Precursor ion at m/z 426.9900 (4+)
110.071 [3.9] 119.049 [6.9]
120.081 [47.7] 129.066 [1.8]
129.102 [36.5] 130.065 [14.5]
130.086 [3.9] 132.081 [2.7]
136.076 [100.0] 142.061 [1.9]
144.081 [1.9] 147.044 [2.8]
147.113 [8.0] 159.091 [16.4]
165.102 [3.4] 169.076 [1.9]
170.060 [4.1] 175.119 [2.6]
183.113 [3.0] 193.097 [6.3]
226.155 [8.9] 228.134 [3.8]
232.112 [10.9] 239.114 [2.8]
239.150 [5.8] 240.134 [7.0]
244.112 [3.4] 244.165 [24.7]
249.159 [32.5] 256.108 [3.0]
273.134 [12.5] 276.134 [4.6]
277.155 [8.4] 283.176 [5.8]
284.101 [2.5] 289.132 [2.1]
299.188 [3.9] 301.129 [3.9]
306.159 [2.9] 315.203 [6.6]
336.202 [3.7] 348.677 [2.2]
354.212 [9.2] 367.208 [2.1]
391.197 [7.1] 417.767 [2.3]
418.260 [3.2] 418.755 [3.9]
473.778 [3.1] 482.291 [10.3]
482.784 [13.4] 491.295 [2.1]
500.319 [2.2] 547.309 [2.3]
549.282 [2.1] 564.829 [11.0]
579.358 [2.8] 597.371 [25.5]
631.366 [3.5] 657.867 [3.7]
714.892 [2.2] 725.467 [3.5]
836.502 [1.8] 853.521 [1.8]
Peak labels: y1 +K 147.113, y2 +P 244.165, y3 +A 315.203, y5 +GK 500.319, y6 +P 597.371, y6++ 299.188, y7 +K 725.467, y8 +Q 853.521, y9++ +Q 491.295, y10++ +F 564.829, y11++ +W 657.867, b3 +[Carbamyl]-YLA 391.197, y1-H2O 129.102, y1-NH3 130.086, y2-H2O 226.155, y8-NH3 836.502, y8-NH3++ 418.755, y9-NH3++ 482.784, int FQ 276.134, int KPG 283.176, int QKP 354.212, imm(F) 120.081, imm(Y) 136.076, imm(W) 159.091
Best hit: [Carbamyl]-YLAWFQQKPGKAPK [90%]
Elemental formula: C82H121N21O19; Precursor error: +9.4 ppm; Share of listed intensity explained: 64%; Bonds covered: 10 of 13; Stretches of unproven order: Y1-A3, G10-K11

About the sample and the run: Species of origin: Homo sapiens. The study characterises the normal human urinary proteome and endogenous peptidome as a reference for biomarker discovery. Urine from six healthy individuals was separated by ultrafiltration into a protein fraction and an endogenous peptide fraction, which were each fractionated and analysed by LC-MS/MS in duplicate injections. The sample: material: urine; clinical group: healthy; extract: protein fraction (ultrafiltration retentate, digested); fraction: fraction 7-9; method: LC-MS/MS, Q Exactive. The spectra were recorded with HCD fragmentation.